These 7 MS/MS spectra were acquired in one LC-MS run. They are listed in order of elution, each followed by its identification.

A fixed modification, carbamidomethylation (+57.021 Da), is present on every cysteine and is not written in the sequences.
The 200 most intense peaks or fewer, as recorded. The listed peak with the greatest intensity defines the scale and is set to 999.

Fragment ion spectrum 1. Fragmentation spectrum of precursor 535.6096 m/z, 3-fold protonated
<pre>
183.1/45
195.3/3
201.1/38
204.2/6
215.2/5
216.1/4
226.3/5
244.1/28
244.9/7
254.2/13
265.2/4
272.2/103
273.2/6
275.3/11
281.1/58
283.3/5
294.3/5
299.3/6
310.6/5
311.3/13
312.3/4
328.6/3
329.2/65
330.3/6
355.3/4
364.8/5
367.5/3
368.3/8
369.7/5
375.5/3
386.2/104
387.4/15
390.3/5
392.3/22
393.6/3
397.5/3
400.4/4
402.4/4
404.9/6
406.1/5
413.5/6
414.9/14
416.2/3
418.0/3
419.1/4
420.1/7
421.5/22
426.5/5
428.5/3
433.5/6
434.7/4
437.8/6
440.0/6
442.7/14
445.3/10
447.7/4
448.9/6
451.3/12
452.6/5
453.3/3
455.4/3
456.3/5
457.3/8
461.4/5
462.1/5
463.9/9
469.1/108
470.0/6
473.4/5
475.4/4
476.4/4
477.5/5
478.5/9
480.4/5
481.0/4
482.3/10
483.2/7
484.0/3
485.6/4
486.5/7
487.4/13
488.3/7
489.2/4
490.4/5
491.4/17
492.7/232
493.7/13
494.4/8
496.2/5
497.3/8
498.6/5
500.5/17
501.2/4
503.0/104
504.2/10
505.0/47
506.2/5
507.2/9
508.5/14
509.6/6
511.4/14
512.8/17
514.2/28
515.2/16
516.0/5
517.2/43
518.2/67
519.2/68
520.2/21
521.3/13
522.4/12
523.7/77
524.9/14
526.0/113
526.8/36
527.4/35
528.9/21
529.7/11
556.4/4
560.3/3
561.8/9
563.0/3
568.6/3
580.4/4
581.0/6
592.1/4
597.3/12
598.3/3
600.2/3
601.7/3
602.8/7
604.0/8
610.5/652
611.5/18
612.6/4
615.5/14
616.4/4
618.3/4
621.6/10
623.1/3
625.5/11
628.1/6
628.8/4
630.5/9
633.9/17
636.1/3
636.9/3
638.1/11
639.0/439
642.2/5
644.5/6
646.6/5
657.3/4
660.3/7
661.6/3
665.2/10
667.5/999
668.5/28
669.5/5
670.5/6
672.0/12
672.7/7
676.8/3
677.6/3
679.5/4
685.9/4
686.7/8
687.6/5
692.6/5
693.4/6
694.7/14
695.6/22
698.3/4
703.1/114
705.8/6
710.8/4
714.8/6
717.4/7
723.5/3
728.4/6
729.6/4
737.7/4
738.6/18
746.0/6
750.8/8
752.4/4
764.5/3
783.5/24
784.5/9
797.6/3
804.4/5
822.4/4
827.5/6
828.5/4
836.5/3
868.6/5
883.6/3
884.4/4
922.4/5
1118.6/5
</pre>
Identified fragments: 183.1 [b2-H2O] | 201.1 [b2] | 272.2 [b3] | 329.2 [b4] | 386.2 [b5] | 387.4 [b5 13C] | 392.3 [y7²⁺] | 469.1 [y15³⁺] | 492.7 [y16³⁺] | 505.0 [y9²⁺] | 610.5 [y12²⁺] | 639.0 [y13²⁺] | 667.5 [y14²⁺] | 703.1 [y15²⁺] | 783.5 [y7] | 784.5 [y7 13C]
Call: [Acetyl]-SAAGGPGGPQPAQPSKR 99%
Neutral mass: 1603.807 Da

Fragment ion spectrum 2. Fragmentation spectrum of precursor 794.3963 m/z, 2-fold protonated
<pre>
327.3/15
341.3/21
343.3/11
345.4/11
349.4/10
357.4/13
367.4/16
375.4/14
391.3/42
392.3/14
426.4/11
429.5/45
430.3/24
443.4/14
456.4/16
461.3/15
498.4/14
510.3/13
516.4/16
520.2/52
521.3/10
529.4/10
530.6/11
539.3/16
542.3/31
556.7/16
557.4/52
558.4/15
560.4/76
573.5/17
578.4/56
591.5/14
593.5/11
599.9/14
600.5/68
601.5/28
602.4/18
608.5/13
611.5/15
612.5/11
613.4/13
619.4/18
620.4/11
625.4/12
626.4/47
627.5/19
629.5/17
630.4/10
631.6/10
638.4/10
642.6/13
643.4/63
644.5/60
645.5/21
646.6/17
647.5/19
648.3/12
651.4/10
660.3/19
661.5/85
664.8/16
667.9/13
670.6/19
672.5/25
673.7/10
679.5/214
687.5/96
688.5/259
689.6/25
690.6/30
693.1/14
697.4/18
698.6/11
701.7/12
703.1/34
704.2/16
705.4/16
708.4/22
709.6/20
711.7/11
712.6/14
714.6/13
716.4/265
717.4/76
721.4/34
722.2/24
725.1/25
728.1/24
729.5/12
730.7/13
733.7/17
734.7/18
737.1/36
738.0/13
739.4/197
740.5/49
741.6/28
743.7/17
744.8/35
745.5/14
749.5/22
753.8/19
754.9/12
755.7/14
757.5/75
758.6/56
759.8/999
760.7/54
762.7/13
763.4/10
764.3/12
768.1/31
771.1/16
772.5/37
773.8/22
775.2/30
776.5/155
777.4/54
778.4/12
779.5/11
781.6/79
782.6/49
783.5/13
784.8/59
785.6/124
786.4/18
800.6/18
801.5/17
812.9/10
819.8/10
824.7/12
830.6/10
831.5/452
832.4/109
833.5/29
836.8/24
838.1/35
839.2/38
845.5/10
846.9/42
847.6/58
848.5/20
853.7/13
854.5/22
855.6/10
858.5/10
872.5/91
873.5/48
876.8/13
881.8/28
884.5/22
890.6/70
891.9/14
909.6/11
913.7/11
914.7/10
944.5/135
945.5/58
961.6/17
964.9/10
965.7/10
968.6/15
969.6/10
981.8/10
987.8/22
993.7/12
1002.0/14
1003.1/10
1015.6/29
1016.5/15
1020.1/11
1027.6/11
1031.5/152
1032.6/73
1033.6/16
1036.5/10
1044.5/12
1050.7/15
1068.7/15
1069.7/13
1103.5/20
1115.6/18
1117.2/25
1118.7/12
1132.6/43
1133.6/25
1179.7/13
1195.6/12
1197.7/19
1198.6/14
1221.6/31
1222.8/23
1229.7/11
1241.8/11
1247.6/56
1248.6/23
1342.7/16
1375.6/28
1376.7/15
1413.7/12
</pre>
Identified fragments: 341.3 [b3] | 391.3 [y3] | 392.3 [y3 13C] | 557.4 [b5] | 558.4 [b5 13C] | 626.4 [b6-H2O] | 627.5 [b6-H2O 13C] | 679.5 [y12-H2O²⁺] | 688.5 [y12²⁺] | 716.4 [y6] | 717.4 [y6 13C] | 739.4 [b7-H2O] | 757.5 [b7] | 785.6 [prec-H2O²⁺] | 831.5 [y7] | 832.4 [y7 13C] | 854.5 [b8-H2O] | 855.6 [b8-H2O 13C] | 872.5 [b8] | 873.5 [b8 13C] | 944.5 [y8] | 945.5 [y8 13C] | 1031.5 [y9] | 1032.6 [y9 13C] | 1132.6 [y10] | 1133.6 [y10 13C] | 1247.6 [y11] | 1248.6 [y11 13C]
Call: VIQDTSIDPVESER 99%
Neutral mass: 1586.778 Da

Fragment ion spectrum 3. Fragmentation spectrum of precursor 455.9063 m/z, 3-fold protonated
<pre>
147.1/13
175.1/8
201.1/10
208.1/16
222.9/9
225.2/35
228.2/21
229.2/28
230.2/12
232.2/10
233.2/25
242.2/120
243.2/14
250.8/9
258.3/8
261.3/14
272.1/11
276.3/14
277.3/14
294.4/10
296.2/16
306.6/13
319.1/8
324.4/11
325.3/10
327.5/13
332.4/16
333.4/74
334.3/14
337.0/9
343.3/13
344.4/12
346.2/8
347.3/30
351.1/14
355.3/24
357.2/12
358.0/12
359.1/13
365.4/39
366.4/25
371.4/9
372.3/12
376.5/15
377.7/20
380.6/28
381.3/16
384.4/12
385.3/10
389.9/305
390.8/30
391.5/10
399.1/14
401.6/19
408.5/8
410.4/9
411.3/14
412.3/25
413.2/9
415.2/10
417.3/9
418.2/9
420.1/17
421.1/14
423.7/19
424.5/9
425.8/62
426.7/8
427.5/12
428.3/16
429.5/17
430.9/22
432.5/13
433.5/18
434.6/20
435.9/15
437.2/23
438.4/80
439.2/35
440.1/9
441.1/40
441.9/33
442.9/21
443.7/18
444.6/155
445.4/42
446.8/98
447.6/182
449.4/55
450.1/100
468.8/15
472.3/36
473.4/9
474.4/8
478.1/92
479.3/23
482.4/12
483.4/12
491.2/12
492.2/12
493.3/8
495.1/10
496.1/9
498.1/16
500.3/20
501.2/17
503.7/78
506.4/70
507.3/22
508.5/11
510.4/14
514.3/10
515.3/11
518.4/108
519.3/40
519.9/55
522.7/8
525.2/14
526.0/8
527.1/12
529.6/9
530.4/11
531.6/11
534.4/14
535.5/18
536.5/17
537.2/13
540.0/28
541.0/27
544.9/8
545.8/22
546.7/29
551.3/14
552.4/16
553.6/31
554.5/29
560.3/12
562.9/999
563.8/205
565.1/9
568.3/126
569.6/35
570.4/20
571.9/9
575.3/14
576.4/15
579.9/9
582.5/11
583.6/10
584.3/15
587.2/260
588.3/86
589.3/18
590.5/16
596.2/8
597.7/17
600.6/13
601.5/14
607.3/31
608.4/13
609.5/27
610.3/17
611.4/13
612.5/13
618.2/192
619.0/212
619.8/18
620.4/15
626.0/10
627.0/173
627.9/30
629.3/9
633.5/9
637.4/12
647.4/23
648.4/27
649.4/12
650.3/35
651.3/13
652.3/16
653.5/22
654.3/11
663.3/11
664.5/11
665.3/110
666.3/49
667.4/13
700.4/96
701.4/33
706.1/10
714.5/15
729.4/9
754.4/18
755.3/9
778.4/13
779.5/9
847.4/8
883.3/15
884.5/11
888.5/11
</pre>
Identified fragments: 242.2 [b2 or b4²⁺] | 347.3 [y3] | 355.3 [b3] | 444.6 [b7²⁺] | 450.1 [prec-H2O³⁺] | 478.1 [y4] | 506.4 [y8²⁺] | 545.8 [b9²⁺] | 562.9 [y9²⁺] | 607.3 [y5] | 608.4 [y5 13C] | 627.0 [y10²⁺]
Call: LQLKEFEMAEK 99%
Neutral mass: 1364.697 Da

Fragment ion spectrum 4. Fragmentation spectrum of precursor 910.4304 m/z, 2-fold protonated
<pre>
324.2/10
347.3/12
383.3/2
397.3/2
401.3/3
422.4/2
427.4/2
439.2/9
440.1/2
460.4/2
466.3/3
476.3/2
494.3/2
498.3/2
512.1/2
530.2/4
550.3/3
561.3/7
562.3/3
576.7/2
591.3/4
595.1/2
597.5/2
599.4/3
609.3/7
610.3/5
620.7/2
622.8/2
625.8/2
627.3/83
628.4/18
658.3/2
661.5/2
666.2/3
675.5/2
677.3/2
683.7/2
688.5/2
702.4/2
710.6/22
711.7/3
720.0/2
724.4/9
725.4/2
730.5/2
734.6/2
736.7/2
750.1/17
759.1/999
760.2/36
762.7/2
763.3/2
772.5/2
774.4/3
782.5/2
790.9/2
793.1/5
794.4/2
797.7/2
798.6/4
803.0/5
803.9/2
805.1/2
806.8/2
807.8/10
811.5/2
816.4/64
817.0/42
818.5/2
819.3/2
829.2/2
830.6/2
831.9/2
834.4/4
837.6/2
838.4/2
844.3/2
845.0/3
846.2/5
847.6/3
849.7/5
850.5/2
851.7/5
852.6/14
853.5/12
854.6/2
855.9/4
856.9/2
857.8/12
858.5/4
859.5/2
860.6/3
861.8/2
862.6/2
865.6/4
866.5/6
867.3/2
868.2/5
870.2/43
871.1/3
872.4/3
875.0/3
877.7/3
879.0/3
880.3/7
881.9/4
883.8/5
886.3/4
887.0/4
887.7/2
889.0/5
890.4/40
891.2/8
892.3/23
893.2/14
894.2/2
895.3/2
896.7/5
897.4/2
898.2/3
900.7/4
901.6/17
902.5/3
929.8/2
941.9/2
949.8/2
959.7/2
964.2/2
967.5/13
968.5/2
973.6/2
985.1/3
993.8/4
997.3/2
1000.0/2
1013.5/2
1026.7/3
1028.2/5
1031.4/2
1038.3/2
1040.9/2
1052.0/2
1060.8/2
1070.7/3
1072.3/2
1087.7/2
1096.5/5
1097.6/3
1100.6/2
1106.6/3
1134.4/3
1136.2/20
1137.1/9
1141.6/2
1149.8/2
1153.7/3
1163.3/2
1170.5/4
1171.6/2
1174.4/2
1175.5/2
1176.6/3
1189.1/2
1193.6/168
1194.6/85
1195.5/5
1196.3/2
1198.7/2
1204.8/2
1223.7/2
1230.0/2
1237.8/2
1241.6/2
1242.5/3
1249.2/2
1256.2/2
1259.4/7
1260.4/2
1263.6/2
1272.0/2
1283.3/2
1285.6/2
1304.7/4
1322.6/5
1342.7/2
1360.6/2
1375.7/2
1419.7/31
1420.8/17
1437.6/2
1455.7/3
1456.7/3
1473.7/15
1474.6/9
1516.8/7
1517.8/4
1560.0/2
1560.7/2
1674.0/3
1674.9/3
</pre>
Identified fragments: 627.3 [b6] | 628.4 [b6 13C] | 710.6 [y12²⁺] | 759.1 [y13²⁺] | 816.4 [y14²⁺] | 1193.6 [y10] | 1194.6 [y10 13C] | 1419.7 [y12] | 1420.8 [y12 13C]
Call: STDPPEPENEYTISIK 90%
Neutral mass: 1818.846 Da

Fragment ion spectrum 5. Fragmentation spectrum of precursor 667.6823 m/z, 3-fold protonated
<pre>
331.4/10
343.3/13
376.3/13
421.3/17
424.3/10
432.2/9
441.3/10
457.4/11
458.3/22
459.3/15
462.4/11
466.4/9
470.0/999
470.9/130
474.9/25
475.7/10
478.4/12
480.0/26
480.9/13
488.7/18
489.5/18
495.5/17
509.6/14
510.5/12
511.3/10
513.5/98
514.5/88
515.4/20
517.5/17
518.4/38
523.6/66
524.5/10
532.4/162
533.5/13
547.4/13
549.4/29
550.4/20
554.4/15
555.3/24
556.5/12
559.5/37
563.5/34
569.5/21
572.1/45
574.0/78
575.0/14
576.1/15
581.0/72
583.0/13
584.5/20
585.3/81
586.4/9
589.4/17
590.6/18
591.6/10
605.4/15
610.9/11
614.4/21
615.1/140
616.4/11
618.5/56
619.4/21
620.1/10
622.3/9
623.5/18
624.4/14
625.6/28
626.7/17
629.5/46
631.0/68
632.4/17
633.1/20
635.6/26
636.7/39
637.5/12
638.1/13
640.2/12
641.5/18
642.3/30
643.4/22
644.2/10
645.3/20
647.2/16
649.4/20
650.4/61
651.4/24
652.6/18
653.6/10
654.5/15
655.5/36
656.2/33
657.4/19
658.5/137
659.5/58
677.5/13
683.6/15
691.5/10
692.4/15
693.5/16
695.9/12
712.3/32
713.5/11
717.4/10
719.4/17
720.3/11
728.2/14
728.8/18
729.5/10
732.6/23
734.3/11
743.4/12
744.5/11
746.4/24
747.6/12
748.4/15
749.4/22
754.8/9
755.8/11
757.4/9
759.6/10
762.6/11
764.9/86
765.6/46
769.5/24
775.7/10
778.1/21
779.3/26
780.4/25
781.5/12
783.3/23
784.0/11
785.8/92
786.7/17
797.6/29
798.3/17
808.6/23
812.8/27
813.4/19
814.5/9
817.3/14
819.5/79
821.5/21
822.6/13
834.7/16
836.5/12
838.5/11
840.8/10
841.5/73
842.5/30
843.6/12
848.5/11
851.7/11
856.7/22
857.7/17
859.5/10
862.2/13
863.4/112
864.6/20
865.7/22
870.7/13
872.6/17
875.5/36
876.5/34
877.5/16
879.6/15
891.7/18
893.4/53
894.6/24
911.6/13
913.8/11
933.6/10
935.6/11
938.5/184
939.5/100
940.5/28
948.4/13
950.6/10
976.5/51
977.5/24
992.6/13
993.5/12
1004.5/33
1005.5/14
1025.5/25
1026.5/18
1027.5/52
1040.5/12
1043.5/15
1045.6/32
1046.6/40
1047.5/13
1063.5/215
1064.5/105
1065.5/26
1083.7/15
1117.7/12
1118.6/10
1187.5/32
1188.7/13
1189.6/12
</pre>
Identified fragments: 470.0 [y8²⁺] | 513.5 [y9²⁺] | 532.4 [b10²⁺] | 749.4 [b7] | 841.5 [y7] | 842.5 [y7 13C] | 863.4 [b8] | 864.6 [b8 13C] | 938.5 [y8] | 939.5 [y8 13C] | 976.5 [b9] | 977.5 [b9 13C] | 1025.5 [y9] | 1026.5 [y9 13C] | 1063.5 [b10] | 1064.5 [b10 13C]
Call: SSNPHILNISPPLNMNPR 99%
Neutral mass: 2000.025 Da

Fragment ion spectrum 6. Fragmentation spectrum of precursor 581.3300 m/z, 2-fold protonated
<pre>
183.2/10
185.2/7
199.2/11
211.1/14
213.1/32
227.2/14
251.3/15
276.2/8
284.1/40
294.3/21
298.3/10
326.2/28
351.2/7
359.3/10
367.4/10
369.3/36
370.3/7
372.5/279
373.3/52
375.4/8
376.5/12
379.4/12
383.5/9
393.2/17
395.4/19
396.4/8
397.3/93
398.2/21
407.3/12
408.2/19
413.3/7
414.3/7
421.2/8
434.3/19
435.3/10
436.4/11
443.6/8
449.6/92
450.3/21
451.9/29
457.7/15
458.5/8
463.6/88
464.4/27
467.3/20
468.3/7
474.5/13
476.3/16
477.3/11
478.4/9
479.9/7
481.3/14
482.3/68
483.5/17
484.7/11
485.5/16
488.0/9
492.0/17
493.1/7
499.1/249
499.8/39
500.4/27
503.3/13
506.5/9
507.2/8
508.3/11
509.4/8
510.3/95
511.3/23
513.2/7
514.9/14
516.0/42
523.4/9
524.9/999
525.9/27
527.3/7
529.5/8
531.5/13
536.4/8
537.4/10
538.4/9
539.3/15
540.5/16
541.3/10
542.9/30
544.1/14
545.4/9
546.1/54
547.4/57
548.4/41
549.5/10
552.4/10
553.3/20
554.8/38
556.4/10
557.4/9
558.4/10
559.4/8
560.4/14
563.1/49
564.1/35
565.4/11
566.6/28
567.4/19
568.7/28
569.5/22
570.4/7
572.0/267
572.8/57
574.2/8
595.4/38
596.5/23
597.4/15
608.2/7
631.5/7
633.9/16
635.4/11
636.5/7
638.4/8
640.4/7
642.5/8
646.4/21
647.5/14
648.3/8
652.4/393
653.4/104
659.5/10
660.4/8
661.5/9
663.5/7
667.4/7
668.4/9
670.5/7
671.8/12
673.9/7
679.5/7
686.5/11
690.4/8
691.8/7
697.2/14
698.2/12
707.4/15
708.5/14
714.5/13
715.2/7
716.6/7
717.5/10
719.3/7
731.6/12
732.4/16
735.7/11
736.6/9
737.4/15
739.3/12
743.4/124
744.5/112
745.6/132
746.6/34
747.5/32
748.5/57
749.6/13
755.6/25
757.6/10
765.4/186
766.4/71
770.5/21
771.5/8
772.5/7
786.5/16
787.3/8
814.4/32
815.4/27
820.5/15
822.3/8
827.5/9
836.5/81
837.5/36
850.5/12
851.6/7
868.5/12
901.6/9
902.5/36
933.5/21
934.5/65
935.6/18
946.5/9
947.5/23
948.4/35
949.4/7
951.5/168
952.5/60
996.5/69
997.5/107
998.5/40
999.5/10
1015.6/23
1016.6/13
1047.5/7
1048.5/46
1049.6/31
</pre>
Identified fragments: 294.3 [y2] | 326.2 [b3] | 397.3 [b4] | 398.2 [b4 13C] | 482.3 [a5] | 510.3 [b5] | 511.3 [b5 13C] | 524.9 [y10²⁺] | 595.4 [y5] | 652.4 [y6] | 653.4 [y6 13C] | 748.5 [y7-NH3] | 749.6 [y7-NH3 13C] | 765.4 [y7] | 766.4 [y7 13C] | 836.5 [y8] | 837.5 [y8 13C] | 933.5 [y9-H2O] | 934.5 [y9-NH3] | 935.6 [y9-NH3 13C] | 951.5 [y9] | 952.5 [y9 13C] | 997.5 [b10-H2O] | 998.5 [b10-H2O 13C] | 1015.6 [b10] | 1016.6 [b10 13C] | 1048.5 [y10] | 1049.6 [y10 13C]
Call: LPDALGSTLFK 99%
Neutral mass: 1160.645 Da

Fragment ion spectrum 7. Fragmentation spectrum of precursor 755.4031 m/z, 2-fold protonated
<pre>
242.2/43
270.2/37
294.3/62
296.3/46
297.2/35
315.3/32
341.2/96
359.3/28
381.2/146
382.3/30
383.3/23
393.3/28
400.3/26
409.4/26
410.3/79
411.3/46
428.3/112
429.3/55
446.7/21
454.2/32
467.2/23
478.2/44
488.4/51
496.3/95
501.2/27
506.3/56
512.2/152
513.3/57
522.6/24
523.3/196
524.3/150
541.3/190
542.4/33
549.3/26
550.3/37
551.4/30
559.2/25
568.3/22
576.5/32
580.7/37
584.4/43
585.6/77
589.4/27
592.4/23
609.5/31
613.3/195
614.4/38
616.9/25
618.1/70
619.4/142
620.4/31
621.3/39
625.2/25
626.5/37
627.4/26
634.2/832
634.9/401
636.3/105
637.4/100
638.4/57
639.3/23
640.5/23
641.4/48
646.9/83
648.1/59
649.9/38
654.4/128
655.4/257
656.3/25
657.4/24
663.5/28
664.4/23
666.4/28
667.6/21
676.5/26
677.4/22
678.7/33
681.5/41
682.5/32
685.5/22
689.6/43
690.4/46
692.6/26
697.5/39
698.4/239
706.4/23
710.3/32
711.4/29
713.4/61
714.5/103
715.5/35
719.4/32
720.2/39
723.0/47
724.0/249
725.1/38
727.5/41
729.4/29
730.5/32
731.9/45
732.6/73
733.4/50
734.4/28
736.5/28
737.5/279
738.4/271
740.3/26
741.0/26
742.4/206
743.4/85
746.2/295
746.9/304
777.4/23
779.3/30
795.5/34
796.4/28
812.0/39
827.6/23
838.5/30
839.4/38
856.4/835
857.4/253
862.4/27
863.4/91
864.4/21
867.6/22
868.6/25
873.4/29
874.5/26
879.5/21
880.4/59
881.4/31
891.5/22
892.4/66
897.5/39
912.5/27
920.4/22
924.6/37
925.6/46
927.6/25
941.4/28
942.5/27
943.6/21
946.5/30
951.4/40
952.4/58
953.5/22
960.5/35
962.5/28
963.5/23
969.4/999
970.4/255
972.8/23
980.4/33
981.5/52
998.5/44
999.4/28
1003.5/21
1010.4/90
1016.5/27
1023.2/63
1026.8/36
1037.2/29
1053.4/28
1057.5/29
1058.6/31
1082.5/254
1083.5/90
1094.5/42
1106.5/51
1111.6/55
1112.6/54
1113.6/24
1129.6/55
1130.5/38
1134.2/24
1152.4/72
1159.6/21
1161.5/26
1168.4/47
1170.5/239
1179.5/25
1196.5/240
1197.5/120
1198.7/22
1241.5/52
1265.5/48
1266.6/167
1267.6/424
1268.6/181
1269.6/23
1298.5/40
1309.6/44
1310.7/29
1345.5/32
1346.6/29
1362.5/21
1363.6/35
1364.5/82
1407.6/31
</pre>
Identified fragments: 381.2 [y3] | 382.3 [y3 13C] | 410.3 [b4-H2O] | 428.3 [b4] | 512.2 [y4] | 523.3 [b5-H2O] | 541.3 [b5] | 542.4 [b5 13C] | 613.3 [y5] | 614.4 [y5 13C] | 636.3 [b6-H2O] | 654.4 [b6] | 655.4 [y11²⁺] | 742.4 [y6] | 743.4 [y6 13C] | 746.2 [prec-H2O²⁺] | 856.4 [y7] | 857.4 [y7 13C] | 879.5 [b8-H2O] | 880.4 [b8-NH3] | 881.4 [b8-NH3 13C] | 897.5 [b8] | 951.4 [y8-H2O] | 969.4 [y8] | 970.4 [y8 13C] | 980.4 [b9-H2O] | 981.5 [b9-NH3] | 998.5 [b9] | 999.4 [b9 13C] | 1082.5 [y9] | 1083.5 [y9 13C] | 1129.6 [b10] | 1130.5 [b10 13C] | 1196.5 [y10] | 1197.5 [y10 13C] | 1309.6 [y11] | 1310.7 [y11 13C] | 1363.6 [b12]
Call: LSLNLLNETMSFK 99%
Neutral mass: 1508.792 Da

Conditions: The sample was taken from Magallana gigas. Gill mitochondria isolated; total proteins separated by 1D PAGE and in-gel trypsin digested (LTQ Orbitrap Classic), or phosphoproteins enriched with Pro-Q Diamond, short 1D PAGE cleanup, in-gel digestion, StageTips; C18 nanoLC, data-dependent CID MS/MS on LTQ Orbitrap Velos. Conditions of this sample: material: gill mitochondria; extract: phosphoprotein-enriched mitochondrial proteins. Proteolysis: trypsin. Fragmentation used: CID. Low-resolution MS/MS; allow 0.5 m/z on fragment masses.